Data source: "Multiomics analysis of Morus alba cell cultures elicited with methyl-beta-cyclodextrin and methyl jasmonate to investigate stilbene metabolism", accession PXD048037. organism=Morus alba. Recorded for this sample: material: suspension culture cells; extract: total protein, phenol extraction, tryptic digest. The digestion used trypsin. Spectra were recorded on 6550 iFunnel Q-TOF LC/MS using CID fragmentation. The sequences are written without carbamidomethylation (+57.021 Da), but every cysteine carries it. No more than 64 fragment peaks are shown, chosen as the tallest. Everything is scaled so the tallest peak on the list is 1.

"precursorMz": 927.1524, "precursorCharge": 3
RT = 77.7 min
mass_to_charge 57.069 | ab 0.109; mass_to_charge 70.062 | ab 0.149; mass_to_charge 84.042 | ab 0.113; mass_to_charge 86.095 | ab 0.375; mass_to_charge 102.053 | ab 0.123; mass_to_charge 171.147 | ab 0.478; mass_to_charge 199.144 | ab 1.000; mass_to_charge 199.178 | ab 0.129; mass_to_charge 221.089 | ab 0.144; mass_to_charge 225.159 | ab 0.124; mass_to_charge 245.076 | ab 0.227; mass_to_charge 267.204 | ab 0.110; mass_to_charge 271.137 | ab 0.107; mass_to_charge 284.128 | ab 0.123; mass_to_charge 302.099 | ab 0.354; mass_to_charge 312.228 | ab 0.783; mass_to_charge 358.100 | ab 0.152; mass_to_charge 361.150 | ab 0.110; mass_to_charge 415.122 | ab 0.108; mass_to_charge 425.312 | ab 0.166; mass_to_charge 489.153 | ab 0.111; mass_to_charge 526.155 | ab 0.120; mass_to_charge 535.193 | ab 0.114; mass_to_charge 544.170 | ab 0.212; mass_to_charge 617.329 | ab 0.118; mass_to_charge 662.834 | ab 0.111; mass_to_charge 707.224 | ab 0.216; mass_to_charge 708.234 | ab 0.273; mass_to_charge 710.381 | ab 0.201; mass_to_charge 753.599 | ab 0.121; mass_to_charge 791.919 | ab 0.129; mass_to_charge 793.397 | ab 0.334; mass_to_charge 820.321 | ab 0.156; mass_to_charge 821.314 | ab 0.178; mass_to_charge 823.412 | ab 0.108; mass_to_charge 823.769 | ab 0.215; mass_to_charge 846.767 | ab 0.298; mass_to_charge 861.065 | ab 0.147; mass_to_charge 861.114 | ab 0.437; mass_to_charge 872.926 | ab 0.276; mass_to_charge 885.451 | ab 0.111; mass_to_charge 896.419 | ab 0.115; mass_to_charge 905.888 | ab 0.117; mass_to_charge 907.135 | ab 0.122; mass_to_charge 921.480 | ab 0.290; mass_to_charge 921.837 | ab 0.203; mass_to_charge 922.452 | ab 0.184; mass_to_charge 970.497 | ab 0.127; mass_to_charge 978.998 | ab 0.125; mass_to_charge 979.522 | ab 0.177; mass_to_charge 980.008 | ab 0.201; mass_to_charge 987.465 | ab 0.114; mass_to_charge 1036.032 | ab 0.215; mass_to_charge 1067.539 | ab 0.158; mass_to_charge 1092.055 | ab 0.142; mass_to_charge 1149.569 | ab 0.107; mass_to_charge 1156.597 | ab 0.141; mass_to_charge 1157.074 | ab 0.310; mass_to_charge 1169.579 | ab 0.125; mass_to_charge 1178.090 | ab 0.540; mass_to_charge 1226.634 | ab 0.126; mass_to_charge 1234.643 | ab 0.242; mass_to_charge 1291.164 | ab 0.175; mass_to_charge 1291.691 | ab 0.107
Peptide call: VVILGDGNAK[+43.0058]AIFNKEEDIGTYTIR, probability 55%
Ions assigned: 86.095 [imm. L/I], 102.053 [imm. E], 171.147 [a(2)], 199.144 [b(2)], 245.076 [int. ED], 312.228 [b(3)], 425.312 [b(4)], 662.834 [y(11)^2], 710.381 [y(6)], 793.397 [y(13)^2], 823.412 [y(22)^3], 861.114 [y(23)^3], 885.451 [y(15)^2], 921.480 [b(17)^2], 970.497 [b(18)-NH3^2], 978.998 [b(18)^2], 1067.539 [y(9)], 1092.055 [y(19)^2], 1149.569 [y(20)^2], 1169.579 [y(21)-NH3^2], 1178.090 [y(21)^2], 1234.643 [y(22)^2], 1291.164 [y(23)^2]